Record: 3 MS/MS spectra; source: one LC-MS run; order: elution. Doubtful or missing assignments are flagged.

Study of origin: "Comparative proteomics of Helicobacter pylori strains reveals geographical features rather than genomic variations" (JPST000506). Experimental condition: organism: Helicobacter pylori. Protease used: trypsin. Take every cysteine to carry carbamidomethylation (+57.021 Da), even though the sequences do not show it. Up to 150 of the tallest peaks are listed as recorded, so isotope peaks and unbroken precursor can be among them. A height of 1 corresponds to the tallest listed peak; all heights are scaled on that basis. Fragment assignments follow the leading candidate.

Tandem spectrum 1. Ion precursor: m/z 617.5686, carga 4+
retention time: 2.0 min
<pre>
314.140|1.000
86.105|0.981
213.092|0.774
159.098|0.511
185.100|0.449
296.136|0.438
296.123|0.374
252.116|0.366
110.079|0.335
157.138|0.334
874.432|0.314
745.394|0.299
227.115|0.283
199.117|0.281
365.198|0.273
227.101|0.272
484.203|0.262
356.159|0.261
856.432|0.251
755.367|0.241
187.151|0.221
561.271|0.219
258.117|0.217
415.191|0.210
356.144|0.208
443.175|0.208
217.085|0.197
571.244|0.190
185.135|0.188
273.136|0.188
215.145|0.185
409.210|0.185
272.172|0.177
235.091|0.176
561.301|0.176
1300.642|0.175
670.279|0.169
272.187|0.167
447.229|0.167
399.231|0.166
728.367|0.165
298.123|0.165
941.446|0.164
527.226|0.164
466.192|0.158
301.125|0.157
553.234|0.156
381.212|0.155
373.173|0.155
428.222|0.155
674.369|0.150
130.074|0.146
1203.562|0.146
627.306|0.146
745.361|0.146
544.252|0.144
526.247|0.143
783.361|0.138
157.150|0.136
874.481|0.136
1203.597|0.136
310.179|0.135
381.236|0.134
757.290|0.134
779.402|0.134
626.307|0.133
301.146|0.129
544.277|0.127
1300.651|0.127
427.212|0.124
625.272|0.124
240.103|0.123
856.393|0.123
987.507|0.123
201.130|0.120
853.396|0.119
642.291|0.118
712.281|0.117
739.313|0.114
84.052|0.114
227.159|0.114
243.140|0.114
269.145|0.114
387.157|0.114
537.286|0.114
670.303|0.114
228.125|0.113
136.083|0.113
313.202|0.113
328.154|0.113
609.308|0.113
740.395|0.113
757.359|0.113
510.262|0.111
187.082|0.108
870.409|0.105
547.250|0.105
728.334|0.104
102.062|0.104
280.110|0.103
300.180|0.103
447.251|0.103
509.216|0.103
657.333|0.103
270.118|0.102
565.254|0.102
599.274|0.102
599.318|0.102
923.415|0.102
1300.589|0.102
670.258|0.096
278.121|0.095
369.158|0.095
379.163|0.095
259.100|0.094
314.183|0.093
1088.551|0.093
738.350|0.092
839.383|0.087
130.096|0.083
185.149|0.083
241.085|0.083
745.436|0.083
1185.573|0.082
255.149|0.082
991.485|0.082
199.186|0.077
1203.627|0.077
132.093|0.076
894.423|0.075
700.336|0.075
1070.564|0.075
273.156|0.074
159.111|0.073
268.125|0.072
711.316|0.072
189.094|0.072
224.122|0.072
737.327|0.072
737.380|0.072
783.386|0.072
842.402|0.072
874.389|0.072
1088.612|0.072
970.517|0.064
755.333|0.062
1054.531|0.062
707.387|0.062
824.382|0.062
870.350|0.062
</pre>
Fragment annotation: 224.122 (y3++); 310.179 (y2); 409.210 (b4-H2O); 427.212 (b4); 447.229 (y3); 544.252 (y4-NH3); 561.271 (y4); 627.306 (b6); 657.333 (y16+++); 674.369 (y5); 728.367 (y6-NH3); 745.394 (y6); 755.367 (b7); 856.432 (y7-H2O); 874.432 (y7); 923.415 (b8-H2O); 941.446 (b8); 987.507 (y8); 1054.531 (b9); 1070.564 (y9-H2O); 1088.551 (y9); 1185.573 (y10-H2O); 1203.597 (y10); 1300.651 (y11)
Suggested sequence: ELSPAEQWLLPDTIEAINHYK
Certainty: 75%
Lower-ranked matches: nothing close
Observed mass: 2466.245 Da

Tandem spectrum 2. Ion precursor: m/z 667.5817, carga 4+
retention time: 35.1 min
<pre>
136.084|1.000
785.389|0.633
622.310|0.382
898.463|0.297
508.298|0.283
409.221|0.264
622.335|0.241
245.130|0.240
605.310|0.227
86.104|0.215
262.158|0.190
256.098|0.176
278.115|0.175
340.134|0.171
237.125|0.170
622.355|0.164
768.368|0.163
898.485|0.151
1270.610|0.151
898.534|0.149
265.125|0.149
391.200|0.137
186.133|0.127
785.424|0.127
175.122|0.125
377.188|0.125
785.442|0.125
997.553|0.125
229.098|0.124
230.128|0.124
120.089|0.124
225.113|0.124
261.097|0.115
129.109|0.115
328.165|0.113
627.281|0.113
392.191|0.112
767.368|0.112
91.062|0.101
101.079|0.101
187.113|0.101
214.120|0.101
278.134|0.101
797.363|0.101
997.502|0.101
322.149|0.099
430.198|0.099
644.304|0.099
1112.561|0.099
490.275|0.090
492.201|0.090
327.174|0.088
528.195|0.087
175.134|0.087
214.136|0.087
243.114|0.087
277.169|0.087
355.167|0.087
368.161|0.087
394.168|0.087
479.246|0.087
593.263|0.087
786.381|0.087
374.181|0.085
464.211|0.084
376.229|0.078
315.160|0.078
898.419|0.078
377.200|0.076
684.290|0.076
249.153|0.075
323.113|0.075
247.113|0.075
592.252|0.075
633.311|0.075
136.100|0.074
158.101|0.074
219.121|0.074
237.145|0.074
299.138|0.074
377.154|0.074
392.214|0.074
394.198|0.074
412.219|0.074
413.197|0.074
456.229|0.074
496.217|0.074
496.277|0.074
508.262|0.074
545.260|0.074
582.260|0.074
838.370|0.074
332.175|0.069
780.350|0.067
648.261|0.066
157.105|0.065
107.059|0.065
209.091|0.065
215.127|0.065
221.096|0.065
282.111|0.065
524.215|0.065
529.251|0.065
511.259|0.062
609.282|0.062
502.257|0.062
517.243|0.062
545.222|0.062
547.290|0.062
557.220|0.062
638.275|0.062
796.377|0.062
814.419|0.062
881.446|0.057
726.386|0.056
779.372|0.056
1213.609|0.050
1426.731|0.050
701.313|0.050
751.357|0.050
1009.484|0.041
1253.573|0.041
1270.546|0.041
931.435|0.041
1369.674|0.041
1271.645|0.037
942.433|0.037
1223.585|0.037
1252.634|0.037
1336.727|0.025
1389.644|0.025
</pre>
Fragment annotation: 175.122 (y1); 214.120 (internal GVG); 245.130 (y2-NH3); 299.138 (b3-H2O); 328.165 (internal NNV); 391.200 (internal LYN); 392.191 (y3-NH3); 409.221 (y3); 490.275 (y4-H2O); 508.298 (y4); 605.310 (y5-NH3); 622.335 (y5); 627.281 (b6-NH3); 644.304 (b6); 684.290 (b7-NH3); 768.368 (y6-NH3); 785.389 (y6); 814.419 (b8); 881.446 (y7-NH3); 898.485 (y7); 997.553 (y8); 1223.585 (b11-H2O); 1252.634 (y11-H2O); 1426.731 (y13)
Suggested sequence: STQNNVGLYTYGVGTDVLYNVFSR
Certainty: 40%
Lower-ranked matches: nothing close
Observed mass: 2666.298 Da

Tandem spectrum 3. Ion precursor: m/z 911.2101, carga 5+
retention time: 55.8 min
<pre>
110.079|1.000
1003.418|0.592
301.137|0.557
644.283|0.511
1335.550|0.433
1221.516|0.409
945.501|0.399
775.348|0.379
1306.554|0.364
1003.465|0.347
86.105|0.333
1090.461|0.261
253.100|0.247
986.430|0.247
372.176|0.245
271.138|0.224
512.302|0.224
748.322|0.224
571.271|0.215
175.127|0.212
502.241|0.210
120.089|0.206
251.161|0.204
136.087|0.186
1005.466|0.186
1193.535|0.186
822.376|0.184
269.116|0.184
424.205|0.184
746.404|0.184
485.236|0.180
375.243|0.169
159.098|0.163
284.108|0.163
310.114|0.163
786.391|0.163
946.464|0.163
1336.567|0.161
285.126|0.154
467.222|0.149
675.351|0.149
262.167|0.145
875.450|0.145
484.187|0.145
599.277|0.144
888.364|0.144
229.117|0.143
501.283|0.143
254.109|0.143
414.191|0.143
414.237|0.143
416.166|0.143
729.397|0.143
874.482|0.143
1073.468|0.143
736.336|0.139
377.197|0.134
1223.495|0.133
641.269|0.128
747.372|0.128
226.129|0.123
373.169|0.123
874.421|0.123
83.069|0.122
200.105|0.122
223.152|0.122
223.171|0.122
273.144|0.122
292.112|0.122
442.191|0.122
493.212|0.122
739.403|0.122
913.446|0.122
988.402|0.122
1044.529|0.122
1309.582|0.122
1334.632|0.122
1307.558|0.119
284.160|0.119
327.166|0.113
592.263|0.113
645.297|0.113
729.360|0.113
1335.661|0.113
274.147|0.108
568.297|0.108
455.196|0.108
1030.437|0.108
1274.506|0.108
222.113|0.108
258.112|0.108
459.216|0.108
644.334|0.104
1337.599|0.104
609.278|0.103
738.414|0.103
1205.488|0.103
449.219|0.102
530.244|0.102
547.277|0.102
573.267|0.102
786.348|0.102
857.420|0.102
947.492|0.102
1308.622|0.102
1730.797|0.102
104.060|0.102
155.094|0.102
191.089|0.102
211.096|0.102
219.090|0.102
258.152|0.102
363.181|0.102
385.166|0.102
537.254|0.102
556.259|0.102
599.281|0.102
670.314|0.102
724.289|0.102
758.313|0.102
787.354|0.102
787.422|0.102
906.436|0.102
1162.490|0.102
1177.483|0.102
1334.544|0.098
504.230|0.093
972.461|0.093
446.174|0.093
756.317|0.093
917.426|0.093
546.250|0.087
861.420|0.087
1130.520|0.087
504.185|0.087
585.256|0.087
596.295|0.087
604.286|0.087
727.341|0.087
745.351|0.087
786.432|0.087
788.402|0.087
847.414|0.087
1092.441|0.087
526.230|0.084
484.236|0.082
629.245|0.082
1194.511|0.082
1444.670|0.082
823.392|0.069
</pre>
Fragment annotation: 271.138 (internal AQA); 310.114 (internal HDG); 327.166 (b3-H2O); 442.191 (b4-NH3); 449.219 (y12+++); 459.216 (b4); 493.212 (b9-H2O++); 512.302 (y4); 530.244 (b5); 644.283 (b6); 675.351 (y5); 729.360 (y6-NH3); 736.336 (b13++); 746.404 (y6); 758.313 (b7-NH3); 775.348 (b7); 857.420 (y7-NH3); 874.421 (y16++); 945.501 (y8); 986.430 (b9-NH3); 1073.468 (y28+++); 1090.461 (b10); 1130.520 (y20-NH3++); 1221.516 (b11); 1334.544 (b23++); 1730.797 (y16-NH3)
Suggested sequence: RMGNANMIDSMIHDGLWDAFNDYHMGITADN[Deamidated]VAQAYHISR
Certainty: 35%
Lower-ranked matches: RMGNANMIDSMIHDGLWDAFNDYHMGITADNVAQAYHISR via the M+1 peak [30%]; RMGNANMIDSMIHDGLWDAFNDYHMGITADNVAQ[Deamidated]AYHISR [15%]; RMGNANMIDSMIHDGLWDAFN[Deamidated]DYHMGITADNVAQAYHISR [10%]
Observed mass: 4551.014 Da